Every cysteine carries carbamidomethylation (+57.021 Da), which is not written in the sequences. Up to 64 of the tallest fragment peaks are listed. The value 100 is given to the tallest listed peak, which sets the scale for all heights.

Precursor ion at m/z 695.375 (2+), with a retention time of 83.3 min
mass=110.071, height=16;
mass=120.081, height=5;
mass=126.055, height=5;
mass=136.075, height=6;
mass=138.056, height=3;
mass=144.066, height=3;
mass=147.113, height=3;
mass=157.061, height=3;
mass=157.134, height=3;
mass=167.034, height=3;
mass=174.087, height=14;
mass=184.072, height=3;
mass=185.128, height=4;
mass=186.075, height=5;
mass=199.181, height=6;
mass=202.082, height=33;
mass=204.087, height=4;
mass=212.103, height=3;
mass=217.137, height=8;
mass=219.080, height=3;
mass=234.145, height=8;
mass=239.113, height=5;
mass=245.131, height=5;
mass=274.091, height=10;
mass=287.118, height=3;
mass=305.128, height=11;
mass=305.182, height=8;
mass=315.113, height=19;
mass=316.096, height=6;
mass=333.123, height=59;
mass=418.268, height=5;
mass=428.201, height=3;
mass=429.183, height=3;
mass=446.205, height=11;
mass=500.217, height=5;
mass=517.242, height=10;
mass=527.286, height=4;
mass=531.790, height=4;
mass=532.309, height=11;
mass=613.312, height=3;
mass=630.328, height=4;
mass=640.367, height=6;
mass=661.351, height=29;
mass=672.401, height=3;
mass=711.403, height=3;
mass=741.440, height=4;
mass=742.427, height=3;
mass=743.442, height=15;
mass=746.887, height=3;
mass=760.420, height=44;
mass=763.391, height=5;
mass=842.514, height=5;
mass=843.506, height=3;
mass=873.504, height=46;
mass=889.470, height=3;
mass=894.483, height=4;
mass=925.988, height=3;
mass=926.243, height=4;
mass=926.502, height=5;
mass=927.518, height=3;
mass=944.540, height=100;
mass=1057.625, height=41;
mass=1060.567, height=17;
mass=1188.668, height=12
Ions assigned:
147.113  y1
234.145  y2
305.182  y3
418.268  y4
532.309  y5
661.351  y6
760.420  y7
873.504  y8
944.540  y9
1057.625  y10
1188.668  y11
202.082  b2
333.123  b3
446.205  b4
517.242  b5
630.328  b6
927.518  y9-NH3
184.072  b2-H2O
315.113  b3-H2O
316.096  b3-NH3
429.183  b4-NH3
500.217  b5-NH3
174.087  a2
305.128  a3
157.134  internal IA-CO
185.128  internal IA
217.137  internal MI-CO
219.080  internal SM
245.131  internal MI
Best hit: NSMIALVENLASK - 0.99
Elemental formula: C59H104N16O20S | Share of listed intensity explained: 74% | Source protein: Myosin IG (Myo1g, A0A0G2K6E3) | Protein positions: 582-594 | Measured neutral mass: 1388.735 Da

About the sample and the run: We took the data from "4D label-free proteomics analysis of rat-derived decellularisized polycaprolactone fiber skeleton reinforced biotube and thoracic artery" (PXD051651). Biological source: Rattus norvegicus. The study profiles the proteins in two decellularized rat-derived scaffolds to judge their capacity to induce vascular regeneration as vascular grafts. It compares a decellularized polycaprolactone fiber skeleton reinforced biotube with decellularized thoracic artery using label-free proteomics. Digestion protease: trypsin. The instrument was Orbitrap Fusion, and the fragmentation method was HCD.